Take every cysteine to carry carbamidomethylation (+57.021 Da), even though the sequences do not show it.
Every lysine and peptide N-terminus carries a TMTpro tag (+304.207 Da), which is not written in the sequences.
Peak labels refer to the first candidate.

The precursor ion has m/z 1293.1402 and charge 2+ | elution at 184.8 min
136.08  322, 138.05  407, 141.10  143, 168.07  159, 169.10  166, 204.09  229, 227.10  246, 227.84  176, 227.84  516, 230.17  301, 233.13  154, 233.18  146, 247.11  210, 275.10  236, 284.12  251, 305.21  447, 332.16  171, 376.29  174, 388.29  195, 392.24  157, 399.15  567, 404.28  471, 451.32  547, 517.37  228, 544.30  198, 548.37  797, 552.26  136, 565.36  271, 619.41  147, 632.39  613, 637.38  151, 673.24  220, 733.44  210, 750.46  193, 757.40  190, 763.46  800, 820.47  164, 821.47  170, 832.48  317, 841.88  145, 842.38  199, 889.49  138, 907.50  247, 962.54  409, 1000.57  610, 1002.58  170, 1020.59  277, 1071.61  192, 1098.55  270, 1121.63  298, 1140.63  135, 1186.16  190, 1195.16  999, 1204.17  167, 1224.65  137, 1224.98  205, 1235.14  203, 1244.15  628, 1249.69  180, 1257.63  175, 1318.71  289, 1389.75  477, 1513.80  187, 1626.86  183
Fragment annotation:
y(1)	451.32
y(2)	565.36
y(4)	763.46
y(7)	1098.55
b(1)	404.28
b(2)	517.37
b(3)	632.39
b(4)	733.44
b(5)	820.47
b(6)	907.50
b(7)	1020.59
b(8)	1121.63
b(9)	1249.69
y(5)-H3PO4	832.48
y(7)-H3PO4	1000.57
y(8)-H3PO4	1071.61
b(6)-H2O	889.49
b(7)-H2O	1002.58
b(10)-H3PO4	1318.71
b(11)-H3PO4	1389.75
a(1)	376.29
p-H3PO4++	1244.15
int(AP-CO)	141.10
int(AP)	169.10
tag ion	305.21
b(5) M+1	821.47
Plausible peptides:
* VLDTSSLTQS(+79.97)APAS(+79.97)PTNK	99%
Modifications: phosphorylation on S10 and phosphorylation on S14
Monoisotopic mass: 2584.2684 Da
Share of listed intensity explained: 46%
From protein: Regulatory-associated protein of mTOR (RPTOR, Q8N122)

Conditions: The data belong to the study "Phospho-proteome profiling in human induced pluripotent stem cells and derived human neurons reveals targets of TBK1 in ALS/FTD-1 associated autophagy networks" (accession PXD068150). Sample: Homo sapiens. Experimental condition: method: TMTpro 18-plex, Orbitrap HCD MS2. Proteolysis was carried out with trypsin. Ions fragmented via HCD.